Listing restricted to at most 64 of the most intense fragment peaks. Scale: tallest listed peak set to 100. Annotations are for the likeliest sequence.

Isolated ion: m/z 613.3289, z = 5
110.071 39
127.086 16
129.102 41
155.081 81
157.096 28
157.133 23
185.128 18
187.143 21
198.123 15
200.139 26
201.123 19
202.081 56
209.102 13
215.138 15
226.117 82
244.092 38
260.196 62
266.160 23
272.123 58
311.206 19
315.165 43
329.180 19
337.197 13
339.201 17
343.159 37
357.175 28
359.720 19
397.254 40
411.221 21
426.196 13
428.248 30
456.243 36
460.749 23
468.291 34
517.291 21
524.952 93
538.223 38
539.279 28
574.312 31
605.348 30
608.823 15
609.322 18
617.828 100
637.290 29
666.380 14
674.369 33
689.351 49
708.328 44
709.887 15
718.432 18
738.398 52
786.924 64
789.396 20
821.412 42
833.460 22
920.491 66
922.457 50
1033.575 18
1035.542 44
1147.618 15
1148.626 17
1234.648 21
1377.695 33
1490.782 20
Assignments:
mz,ion
260.196,y2 +KL
397.254,y3 +H
468.291,y4 +A
605.348,y5 +H
718.432,y6 +L
359.720,y6++
833.460,y7 +D
920.491,y8 +S
460.749,y8++
1033.575,y9 +L
517.291,y9++
1147.618,y10 +N
574.312,y10++
1234.648,y11 +S
617.828,y11++
674.369,y12++ +L
709.887,y13++ +A
738.398,y14++ +G
786.924,y15++ +P
524.952,y15+++
157.096,b2 +VG
272.123,b3 +D
343.159,b4 +A
456.243,b5 +L
1377.695,b14
689.351,b14++
1490.782,b15 +L
608.823,y11-H2O++
539.279,b6-H2O
129.102,a2
315.165,a4
428.248,a5
127.086,int PG-CO
155.081,int PG
157.133,int AL-CO
185.128,int AL
187.143,int LT-CO
201.123,int LS
202.081,int SN
209.102,int HA
215.138,int LT
226.117,int PGA
244.092,int GDA
266.160,int HK
329.180,int GALS
337.197,int AHK
339.201,int LPGA
357.175,int GDAL
110.071,H immonium
609.322,y11-H2O++ M+1
1148.626,y10 M+1
Putative peptide: VGDALTLAVGHLDDLPGALSNLSDLHAHKL
Match probability: 99%
Modified residues: none | Molecular formula: C135H220N38O43 | Error: -3.8 ppm | Cleavages seen: 19 of 29 | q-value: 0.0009 | Peptide ends: one end was not made by the enzyme | Order not fixed by the main ion series: V1-G2, T6-D14, K29-L30

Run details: The sample was prepared from Equus caballus. The peptides come from proteins digested with trypsin. The measurements were made on Q Exactive.